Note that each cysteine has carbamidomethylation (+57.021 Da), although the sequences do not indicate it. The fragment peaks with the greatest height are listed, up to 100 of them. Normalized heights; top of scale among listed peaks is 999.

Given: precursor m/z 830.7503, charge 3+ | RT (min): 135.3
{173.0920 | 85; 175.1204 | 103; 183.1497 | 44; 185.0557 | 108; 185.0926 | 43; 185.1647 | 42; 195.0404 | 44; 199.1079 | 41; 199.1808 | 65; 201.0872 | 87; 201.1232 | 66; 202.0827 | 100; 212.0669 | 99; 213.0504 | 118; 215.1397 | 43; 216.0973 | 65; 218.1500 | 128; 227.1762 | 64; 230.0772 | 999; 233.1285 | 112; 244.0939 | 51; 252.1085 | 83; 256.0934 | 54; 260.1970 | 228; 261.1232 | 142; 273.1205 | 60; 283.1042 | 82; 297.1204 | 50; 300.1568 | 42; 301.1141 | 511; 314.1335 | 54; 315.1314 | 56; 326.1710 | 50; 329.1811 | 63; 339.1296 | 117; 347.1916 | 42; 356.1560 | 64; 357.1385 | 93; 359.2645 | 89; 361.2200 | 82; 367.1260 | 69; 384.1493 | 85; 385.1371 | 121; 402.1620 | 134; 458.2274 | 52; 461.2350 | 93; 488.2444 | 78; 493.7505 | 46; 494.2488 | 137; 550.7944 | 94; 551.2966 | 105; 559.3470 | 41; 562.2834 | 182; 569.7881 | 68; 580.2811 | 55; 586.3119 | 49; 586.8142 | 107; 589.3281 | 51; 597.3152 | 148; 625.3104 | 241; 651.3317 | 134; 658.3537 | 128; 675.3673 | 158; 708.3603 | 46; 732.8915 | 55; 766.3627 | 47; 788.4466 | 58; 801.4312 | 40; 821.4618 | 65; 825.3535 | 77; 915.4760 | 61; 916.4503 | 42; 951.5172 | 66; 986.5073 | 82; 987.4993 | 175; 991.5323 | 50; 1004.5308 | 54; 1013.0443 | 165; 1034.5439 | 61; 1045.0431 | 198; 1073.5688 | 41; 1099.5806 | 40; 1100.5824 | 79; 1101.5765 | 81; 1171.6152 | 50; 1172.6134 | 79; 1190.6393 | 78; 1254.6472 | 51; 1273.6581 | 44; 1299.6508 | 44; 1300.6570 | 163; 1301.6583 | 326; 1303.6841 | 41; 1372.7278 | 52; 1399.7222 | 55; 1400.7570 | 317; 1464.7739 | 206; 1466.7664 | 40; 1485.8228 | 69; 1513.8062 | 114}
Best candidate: DNATPYINHPIGVM[+15.9949]YILTNEAK
Certainty: 99%
Modified residues: oxidation on M14
Share of listed intensity explained: 42%
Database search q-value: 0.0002
Source protein: Guanosine-3',5'-bis(diphosphate) 3'-pyrophosphohydrolase MESH1 (CELE_ZK909.3, O18307)
Protein's organism: Caenorhabditis elegans
Labelled peaks: b2 at 230.0772, b3 at 301.1141, internal PYINH at 625.3104, y13 at 1464.7739, y18²⁺ at 1045.0431, y5 at 562.2834, y18-CH4SO²⁺ at 1013.0443, y6 at 675.3673, b4 at 402.1620, y2 at 218.1500, b4-NH3 at 385.1371, b2-NH3 at 213.0504, a2 at 202.0827, b2-H2O at 212.0669, y4 at 461.2350, b4-H2O at 384.1493, b3-H2O at 283.1042, y11-CH4SO at 1190.6393, y8 at 951.5172, y2-NH3 at 201.1232, y3-H2O at 329.1811, a3 at 273.1205, y7 at 788.4466, internal NEA at 315.1314, y13²⁺ at 732.8915, internal LTNE at 458.2274, y11 at 1254.6472, internal NEA-H2O at 297.1204, y3 at 347.1916
Likely co-fragmented peptide: VSRESLNEAIAEVLK (2+, m/z 829.46): y2 at 260.1970, y3 at 359.2645, y5 at 559.3470, b10 at 1099.5806, b12 at 1299.6508

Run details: Organisms in this study: Caenorhabditis elegans and Homo sapiens. The proteins were cleaved with trypsin. Which instrument and fragmentation? Q Exactive HF and HCD.